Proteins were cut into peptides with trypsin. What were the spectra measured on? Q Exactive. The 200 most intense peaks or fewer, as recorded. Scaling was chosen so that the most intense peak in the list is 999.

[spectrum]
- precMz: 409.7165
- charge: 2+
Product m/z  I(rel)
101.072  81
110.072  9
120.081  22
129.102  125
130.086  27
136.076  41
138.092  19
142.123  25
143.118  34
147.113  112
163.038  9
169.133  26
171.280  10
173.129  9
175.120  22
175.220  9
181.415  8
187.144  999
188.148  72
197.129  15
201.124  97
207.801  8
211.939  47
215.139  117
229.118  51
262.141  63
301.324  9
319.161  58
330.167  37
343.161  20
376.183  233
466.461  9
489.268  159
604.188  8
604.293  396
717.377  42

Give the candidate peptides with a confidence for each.
TLDIGGDK (very high)

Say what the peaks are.
- 129.102: y1-H2O
- 130.086: y1-NH3
- 147.113: y1
- 187.144: a2
- 188.148: a2 iso1
- 197.129: b2-H2O
- 201.124: int(LD-CO)
- 215.139: b2
- 229.118: int(LD)
- 262.141: y2
- 319.161: y3
- 330.167: b3
- 343.161: int(DIGG)
- 376.183: y4
- 489.268: y5
- 604.293: y6
- 717.377: y7

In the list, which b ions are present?
b2 and b3.